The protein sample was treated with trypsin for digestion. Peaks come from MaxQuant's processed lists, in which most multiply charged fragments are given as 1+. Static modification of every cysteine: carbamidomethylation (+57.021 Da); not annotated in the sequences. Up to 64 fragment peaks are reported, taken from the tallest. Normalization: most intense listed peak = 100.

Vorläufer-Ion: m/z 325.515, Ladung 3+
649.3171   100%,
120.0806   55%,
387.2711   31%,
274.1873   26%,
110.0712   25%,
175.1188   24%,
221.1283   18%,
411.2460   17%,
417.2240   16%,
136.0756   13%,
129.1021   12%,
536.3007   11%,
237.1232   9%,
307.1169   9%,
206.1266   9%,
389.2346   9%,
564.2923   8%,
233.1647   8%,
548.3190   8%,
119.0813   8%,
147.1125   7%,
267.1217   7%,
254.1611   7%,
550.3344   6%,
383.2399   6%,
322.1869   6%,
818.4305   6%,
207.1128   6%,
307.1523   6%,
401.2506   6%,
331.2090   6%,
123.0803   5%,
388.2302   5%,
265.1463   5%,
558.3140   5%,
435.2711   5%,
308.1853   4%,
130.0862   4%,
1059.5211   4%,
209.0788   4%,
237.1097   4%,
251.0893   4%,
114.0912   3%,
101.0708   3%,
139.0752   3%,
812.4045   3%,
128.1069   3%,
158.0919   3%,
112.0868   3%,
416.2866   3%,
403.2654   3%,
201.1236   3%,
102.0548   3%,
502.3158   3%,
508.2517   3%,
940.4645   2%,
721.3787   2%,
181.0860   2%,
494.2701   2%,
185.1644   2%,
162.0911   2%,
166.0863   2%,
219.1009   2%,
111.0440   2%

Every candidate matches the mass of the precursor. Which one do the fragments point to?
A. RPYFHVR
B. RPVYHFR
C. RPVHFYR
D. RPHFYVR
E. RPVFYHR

The answer is A. b and y ions matched in the spectrum: 10 for A, 5 for B, 4 for C, 5 for D and 4 for E.

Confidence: confident
Fragment ions: Imm-F at 120.08 | y(2) at 274.19 | Imm-H at 110.07 | y(1) at 175.12 | y(3) at 411.25 | b(3) at 417.22 | Imm-Y at 136.08 | a(4) at 536.30 | y(3)²⁺ at 206.13 | b(4) at 564.29 | b(2) at 254.16 | y(6) at 818.43 | y(4) at 558.31 | y(1)-NH3 at 158.09 | Imm-R-NH3 at 112.09 | y(5) at 721.38